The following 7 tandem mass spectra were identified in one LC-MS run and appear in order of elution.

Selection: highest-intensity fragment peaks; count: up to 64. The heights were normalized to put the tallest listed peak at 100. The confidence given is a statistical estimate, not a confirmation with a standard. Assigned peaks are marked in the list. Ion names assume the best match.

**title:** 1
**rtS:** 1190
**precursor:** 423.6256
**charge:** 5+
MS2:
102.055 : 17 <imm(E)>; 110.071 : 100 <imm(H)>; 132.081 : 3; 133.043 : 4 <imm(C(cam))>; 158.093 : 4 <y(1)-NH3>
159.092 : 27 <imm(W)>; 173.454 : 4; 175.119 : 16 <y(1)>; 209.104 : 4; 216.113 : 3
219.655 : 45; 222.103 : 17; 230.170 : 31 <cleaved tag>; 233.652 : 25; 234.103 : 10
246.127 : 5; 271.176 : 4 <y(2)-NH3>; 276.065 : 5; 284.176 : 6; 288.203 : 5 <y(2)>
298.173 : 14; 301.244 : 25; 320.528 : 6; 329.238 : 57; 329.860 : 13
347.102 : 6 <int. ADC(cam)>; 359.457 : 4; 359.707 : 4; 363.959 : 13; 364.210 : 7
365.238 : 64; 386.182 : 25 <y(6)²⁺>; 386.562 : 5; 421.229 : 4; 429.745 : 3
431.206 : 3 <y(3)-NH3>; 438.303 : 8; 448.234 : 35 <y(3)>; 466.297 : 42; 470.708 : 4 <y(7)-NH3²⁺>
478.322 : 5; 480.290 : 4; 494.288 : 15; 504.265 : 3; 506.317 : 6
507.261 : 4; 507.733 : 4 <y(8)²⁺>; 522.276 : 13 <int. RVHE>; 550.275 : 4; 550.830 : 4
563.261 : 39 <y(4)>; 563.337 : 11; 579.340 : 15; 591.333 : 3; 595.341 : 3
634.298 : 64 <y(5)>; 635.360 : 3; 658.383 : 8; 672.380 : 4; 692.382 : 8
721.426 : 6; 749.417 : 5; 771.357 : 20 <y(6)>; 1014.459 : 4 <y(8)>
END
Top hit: (tmt)-ARVHEYLGWHADC(cam)IR at M+2 (confidence 90%)
Calculated mass: 2111.0686 Da
Precursor neutral mass: 2113.092 Da (M+2 peak)

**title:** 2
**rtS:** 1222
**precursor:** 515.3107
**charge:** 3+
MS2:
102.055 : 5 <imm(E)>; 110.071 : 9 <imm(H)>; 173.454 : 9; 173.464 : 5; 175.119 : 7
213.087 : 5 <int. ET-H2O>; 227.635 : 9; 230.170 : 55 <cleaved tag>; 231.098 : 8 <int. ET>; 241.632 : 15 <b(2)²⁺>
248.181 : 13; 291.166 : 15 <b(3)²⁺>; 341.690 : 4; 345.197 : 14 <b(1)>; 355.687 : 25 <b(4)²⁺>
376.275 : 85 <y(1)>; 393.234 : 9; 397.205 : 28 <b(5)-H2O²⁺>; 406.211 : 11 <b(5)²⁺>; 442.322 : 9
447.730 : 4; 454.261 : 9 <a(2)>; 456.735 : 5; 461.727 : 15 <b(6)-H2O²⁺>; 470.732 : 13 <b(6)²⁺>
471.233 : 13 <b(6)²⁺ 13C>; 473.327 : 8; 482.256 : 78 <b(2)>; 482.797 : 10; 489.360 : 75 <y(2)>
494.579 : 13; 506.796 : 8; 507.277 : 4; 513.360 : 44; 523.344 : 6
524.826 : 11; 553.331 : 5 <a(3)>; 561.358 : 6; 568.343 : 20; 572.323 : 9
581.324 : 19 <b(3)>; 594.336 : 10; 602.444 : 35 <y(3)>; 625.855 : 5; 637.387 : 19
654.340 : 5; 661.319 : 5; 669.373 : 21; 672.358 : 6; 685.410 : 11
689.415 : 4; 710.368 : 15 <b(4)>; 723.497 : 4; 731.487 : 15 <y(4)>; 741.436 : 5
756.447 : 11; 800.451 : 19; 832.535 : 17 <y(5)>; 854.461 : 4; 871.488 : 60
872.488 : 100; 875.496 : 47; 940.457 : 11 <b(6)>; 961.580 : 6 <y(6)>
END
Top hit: (tmt)-DHVETELLK(tmt) at M+2 (confidence 90%)
Calculated mass: 1540.8867 Da
Precursor neutral mass: 1542.910 Da (M+2 peak)

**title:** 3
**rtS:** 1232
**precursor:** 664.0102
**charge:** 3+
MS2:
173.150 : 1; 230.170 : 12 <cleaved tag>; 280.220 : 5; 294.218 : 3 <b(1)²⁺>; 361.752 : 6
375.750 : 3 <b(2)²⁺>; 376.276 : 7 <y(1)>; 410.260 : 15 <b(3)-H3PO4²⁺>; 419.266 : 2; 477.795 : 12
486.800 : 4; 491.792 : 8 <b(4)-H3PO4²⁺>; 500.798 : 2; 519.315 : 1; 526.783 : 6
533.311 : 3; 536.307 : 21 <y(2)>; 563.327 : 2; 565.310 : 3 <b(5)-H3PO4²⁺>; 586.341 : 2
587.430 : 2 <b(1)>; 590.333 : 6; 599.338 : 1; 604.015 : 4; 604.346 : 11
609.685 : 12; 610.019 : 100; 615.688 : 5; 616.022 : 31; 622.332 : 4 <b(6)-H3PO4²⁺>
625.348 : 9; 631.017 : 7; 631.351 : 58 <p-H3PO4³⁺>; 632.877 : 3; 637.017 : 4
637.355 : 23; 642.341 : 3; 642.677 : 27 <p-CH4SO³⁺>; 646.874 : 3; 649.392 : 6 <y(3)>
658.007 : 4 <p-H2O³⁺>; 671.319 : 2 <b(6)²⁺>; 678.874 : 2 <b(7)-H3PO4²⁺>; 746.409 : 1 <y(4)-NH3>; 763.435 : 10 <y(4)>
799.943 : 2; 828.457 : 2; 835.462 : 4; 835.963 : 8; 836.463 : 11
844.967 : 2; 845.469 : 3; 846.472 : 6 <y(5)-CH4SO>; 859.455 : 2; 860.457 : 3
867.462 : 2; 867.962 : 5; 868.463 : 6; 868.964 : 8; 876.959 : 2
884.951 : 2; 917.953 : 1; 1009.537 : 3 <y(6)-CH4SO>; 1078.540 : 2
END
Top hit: (tmt)-K(tmt)YS(ph)YM(ox)NIC(cam)K(tmt) (confidence 99%)
Calculated mass: 1989.0073 Da
Precursor neutral mass: 1989.009 Da

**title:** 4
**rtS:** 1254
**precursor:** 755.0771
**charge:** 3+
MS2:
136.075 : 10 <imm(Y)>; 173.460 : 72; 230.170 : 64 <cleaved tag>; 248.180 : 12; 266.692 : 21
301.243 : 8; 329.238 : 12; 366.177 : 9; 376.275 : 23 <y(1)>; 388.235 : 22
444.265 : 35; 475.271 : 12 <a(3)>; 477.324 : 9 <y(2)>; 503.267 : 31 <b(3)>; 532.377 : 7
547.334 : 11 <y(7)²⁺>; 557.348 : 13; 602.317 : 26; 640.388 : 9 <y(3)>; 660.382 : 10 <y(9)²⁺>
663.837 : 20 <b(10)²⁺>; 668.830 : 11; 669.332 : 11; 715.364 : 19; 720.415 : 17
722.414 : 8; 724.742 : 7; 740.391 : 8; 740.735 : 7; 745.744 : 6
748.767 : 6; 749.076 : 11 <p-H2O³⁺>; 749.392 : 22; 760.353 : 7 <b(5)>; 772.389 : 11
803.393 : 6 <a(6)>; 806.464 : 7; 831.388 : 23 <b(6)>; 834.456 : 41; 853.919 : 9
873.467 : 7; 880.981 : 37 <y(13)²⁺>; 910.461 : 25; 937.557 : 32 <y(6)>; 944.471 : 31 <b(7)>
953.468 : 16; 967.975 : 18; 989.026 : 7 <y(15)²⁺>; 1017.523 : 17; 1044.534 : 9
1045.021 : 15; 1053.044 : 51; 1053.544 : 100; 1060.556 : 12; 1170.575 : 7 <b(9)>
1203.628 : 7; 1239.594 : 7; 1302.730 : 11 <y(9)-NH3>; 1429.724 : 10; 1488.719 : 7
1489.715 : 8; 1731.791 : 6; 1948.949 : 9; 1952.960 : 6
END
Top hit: (tmt)-GSEPC(cam)ALPERPSLYTK(tmt) (confidence 99%)
Calculated mass: 2262.2084 Da
Precursor neutral mass: 2262.209 Da
Termini: one end was not made by the enzyme

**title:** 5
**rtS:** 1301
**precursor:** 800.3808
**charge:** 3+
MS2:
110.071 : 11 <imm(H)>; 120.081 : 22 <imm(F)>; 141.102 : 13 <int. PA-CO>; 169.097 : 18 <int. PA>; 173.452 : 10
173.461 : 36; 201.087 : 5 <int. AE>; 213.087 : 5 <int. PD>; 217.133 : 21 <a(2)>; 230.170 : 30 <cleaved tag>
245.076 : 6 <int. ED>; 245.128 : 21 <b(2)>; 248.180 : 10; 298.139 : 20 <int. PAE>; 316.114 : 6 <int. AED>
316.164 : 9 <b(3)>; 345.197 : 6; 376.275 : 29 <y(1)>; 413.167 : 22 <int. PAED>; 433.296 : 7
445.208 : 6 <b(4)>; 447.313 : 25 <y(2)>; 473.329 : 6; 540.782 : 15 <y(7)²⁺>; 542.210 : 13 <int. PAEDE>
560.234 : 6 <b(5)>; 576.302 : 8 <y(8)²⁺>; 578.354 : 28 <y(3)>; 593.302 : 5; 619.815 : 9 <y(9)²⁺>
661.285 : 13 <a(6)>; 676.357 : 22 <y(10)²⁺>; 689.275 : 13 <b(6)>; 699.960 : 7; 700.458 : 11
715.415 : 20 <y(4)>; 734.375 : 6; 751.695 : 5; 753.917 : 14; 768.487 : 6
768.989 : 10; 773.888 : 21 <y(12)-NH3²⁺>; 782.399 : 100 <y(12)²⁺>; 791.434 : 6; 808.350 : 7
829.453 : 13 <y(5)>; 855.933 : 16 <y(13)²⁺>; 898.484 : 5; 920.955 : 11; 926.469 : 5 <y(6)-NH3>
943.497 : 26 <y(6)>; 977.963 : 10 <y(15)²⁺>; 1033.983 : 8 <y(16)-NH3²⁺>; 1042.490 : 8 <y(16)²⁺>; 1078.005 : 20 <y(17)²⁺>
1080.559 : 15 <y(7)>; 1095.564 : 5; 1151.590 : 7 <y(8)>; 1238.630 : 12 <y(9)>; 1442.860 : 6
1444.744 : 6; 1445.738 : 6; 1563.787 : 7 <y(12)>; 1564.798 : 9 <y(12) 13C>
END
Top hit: FPAEDEFPDLSAHNNHMAK(tmt) (confidence 99%)
Calculated mass: 2398.1215 Da
Precursor neutral mass: 2398.121 Da

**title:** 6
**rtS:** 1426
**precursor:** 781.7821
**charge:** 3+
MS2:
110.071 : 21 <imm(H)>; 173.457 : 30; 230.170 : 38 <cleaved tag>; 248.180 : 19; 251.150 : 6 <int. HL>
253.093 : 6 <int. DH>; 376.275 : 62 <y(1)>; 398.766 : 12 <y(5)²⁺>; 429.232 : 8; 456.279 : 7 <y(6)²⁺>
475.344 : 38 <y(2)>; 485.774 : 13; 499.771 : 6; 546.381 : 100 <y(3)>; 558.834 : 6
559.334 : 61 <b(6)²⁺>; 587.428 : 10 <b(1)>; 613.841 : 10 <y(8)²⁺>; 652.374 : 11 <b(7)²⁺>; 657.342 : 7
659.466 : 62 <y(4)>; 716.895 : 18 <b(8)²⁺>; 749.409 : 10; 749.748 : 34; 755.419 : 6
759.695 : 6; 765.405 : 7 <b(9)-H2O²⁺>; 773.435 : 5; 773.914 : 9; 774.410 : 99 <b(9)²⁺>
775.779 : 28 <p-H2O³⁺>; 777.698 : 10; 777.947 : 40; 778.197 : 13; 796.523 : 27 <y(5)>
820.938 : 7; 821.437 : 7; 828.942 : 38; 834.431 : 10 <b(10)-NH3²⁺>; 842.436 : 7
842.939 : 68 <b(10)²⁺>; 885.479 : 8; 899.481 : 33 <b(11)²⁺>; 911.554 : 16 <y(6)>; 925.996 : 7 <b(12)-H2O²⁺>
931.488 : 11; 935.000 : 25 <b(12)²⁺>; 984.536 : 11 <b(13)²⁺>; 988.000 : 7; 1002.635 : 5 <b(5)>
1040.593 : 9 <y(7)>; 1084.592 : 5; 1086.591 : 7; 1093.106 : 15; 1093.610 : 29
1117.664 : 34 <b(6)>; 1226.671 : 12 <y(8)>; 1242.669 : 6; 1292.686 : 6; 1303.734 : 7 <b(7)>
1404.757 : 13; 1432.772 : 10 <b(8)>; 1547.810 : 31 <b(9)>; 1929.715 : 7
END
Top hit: (tmt)-K(tmt)SLTNDWEDHLAVK(tmt) (confidence 99%)
Calculated mass: 2342.3203 Da
Precursor neutral mass: 2342.324 Da
Termini: one end was not made by the enzyme

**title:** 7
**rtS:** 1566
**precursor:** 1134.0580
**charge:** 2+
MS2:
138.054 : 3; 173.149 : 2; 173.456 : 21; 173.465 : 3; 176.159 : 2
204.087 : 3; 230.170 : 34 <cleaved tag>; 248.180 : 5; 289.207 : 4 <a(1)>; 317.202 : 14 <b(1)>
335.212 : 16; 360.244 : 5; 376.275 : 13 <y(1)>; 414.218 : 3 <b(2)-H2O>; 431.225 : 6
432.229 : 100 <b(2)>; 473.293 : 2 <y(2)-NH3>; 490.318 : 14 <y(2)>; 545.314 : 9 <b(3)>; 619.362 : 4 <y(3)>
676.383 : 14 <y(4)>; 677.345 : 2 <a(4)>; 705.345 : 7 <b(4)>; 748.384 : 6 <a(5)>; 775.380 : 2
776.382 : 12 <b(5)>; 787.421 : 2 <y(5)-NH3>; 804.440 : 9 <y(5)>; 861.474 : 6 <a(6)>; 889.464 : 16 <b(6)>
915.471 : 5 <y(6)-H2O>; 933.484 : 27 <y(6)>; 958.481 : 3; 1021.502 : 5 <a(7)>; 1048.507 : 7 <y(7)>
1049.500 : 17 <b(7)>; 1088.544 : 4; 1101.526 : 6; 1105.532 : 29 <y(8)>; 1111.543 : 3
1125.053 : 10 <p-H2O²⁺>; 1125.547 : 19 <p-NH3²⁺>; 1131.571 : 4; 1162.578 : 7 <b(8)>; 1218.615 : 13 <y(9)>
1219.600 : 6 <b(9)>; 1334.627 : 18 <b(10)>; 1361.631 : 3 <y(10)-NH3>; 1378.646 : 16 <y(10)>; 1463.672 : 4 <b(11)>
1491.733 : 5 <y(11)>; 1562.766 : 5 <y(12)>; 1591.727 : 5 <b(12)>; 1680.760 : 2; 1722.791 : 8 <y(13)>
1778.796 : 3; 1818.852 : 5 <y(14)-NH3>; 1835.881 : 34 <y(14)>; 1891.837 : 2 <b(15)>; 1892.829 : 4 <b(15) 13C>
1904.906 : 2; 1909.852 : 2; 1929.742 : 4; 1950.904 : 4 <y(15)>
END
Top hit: (tmt)-SN(deam)LC(cam)ALC(cam)IGDEQGENK(tmt) (confidence 99%)
Calculated mass: 2266.0975 Da
Precursor neutral mass: 2266.101 Da

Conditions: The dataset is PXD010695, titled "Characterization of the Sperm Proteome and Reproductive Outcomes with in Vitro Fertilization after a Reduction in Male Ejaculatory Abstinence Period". organism=Homo sapiens. The sample: material: sperm from semen; clinical group: normal. The digesting enzyme was trypsin. Note that the data were acquired on Orbitrap Fusion with HCD fragmentation.